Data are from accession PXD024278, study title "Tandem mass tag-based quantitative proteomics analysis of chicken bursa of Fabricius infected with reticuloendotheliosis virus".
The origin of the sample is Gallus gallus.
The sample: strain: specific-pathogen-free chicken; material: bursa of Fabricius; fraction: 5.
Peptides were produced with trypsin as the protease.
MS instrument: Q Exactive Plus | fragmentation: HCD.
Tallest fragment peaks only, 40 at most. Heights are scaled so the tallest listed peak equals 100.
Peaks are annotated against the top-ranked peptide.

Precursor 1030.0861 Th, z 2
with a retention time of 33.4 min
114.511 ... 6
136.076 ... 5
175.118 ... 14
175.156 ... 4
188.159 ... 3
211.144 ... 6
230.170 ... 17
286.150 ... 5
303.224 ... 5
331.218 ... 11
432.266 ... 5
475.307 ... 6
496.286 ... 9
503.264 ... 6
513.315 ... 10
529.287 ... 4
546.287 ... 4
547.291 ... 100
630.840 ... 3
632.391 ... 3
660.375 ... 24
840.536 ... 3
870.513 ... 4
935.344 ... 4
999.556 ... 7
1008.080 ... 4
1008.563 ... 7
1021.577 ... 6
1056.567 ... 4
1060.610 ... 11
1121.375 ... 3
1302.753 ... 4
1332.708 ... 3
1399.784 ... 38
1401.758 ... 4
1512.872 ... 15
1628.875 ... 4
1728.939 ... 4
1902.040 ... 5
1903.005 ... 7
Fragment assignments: 175.118 y1+, 513.315 y4+, 840.536 y7+, 1060.610 y9+, 1302.753 y11+, 1399.784 y12+, 1512.872 y13+, 1728.939 y15+, 331.218 b1+, 432.266 b2+, 547.291 b3+, 660.375 b4+, 870.513 b6+, 999.556 b7+, 1056.567 b8+, 1332.708 b10+, 286.150 y2-NH3+, 496.286 y4-NH3+, 529.287 b3-H2O+, 303.224 a1+, 1021.577 parent-NH3++, 211.144 internal-IP, 136.076 immonium Y, 230.170 whole tag
Possible peptides:
#1 [TMT6plex]-TTDIPLEGYLLTPIQR (prob. 99%)
Mods: a TMT 6/10/11-plex tag on the N-terminus
Formula: C91[13C]4H156N21[15N]O28
Calculated mass: 2058.1564 Da
Error: +0.6 ppm
Intensity explained: 81%
Precursor neutral mass: 2058.158 Da
Residues whose order the peaks leave open: L11-T12, P13-Q15